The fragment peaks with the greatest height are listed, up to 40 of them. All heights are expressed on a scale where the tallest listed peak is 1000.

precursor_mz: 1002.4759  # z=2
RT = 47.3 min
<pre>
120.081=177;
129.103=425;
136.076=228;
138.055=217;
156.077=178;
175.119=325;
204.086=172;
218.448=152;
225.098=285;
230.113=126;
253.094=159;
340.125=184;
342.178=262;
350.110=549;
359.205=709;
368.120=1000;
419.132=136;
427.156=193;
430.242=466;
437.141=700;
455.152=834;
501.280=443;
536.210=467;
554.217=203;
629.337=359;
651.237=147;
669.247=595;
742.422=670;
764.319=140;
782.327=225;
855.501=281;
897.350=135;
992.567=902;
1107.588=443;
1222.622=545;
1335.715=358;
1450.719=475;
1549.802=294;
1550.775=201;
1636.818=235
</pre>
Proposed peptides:
- DDHSVDIDDHILQAAPSR [99%]
PTMs: none | Formula: C83H130N26O32 | Mass error: +1.4 ppm | Bond coverage: 14 of 17 | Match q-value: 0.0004 | Protein: GPI anchored protein, putative (AFUB_066710, B0Y6F1)
Annotation: 175.12 -> y1, 359.21 -> y3, 430.24 -> y4, 501.28 -> y5, 629.34 -> y6, 742.42 -> y7, 855.50 -> y8, 992.57 -> y9, 1107.59 -> y10, 1222.62 -> y11, 1335.72 -> y12, 1450.72 -> y13, 1549.80 -> y14, 1636.82 -> y15, 368.12 -> b3, 455.15 -> b4, 554.22 -> b5, 669.25 -> b6, 782.33 -> b7, 897.35 -> b8, 342.18 -> y3-NH3, 350.11 -> b3-H2O, 437.14 -> b4-H2O, 536.21 -> b5-H2O, 651.24 -> b6-H2O, 764.32 -> b7-H2O, 340.13 -> a3, 427.16 -> a4, 225.10 -> internal HS, 253.09 -> internal DH

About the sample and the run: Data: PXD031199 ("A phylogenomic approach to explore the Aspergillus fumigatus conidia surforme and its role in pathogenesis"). Sample details: material: conidial surface peptides (trypsin shaving); medium: potato dextrose agar. Digestion protease: trypsin. Instrument used: Q Exactive HF.